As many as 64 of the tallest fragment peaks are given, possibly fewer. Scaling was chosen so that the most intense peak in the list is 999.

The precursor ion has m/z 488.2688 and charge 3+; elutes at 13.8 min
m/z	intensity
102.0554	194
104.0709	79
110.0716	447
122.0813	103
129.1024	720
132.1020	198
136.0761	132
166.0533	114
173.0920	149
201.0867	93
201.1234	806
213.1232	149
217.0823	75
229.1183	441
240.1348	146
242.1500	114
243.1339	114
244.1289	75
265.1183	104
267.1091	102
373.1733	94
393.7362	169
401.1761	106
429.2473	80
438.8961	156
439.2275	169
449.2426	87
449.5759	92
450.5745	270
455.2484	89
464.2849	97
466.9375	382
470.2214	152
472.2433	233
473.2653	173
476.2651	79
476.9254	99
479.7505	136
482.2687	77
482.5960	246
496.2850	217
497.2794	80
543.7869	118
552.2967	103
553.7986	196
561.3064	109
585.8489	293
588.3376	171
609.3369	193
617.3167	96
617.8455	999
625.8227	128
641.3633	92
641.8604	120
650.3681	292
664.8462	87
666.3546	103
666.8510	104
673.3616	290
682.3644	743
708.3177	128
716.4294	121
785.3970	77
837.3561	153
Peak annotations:
ion	m/z
y10(2+)	617.8455
a2	201.1234
y11(2+)	682.3644
b2	229.1183
parent-CH4SO(3+)	466.9375
y10-CH4SO(2+)	585.8489
y11-CH4SO(2+)	650.3681
y11-H2O(2+)	673.3616
parent-NH3(3+)	482.5960
b4	472.2433
y8(2+)	496.2850
y1	132.1020
y9(2+)	553.7986
imm. E	102.0554
y10-NH3(2+)	609.3369
y5	588.3376
y6	716.4294
y2-NH3	243.1339
y2-H2O	242.1500
b11(2+) 13C	666.8510
b11(2+)	666.3546
y8-CH4SO(2+)	464.2849
int EKD	373.1733
y11(3+)	455.2484
parent-H2O(3+)	482.2687
int KD	244.1289
Best match: VEKDM[+15.9949]KKAKEQL
Confidence: 99%
PTMs: oxidation on M5 | Monoisotopic mass: 1461.7861 Da | Precursor mass error: -1.1 ppm | Intensity explained: 56% | Cleavages seen: 7 of 11 | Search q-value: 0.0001 | Protein: FUN14 domain-containing protein 2 (FUNDC2, Q9BWH2) | Protein positions: 135-146 | Species: Homo sapiens | Neutral mass: 1461.785 Da | Order taken from the database: M5-K6, A8-Q11

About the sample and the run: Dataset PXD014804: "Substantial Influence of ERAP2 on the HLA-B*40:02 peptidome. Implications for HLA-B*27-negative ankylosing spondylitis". This sample is of Homo sapiens origin. Sample details: strain: HMy2.C1R transfected with HLA-B*40:02; material: B lymphoblastoid cells; extract: HLA class I-bound peptides (W6/32 immunoaffinity, acid elution). Protease treatment was omitted before the peptides were measured. MS2 spectra: HCD, acquired on Q Exactive.